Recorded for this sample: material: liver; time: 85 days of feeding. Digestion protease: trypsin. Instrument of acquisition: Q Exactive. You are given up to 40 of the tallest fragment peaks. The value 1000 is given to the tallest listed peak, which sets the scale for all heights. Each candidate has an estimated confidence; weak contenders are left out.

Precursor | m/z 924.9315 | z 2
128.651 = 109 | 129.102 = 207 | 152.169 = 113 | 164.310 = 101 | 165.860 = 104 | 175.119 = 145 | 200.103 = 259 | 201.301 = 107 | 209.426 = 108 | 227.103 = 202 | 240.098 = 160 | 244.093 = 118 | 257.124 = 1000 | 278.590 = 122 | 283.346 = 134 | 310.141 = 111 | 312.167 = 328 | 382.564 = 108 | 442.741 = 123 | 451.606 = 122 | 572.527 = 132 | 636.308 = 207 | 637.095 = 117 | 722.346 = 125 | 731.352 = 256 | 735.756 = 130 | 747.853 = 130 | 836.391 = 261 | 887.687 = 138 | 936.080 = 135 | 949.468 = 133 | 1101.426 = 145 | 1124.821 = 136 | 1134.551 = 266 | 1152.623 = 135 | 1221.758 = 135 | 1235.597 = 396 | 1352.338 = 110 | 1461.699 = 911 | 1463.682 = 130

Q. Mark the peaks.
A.
y1	175.119
y5	636.308
y7	836.391
y8	949.468
y11	1134.551
y12	1235.597
y14	1461.699
y14++	731.352
b2	200.103
b3	257.124
y14-H2O++	722.346
b3-NH3	240.098
internal-PE	227.103

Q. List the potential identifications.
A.
#1 AQGMPETGGALAEGFQER: 0.99

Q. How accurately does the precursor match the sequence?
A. Calculation gives m/z 924.9309, hence an error of +0.7 ppm.

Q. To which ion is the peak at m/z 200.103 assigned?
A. m/z: 200.103 | Ion: b2 | Description: the first 2 residues (AQ), charge 1+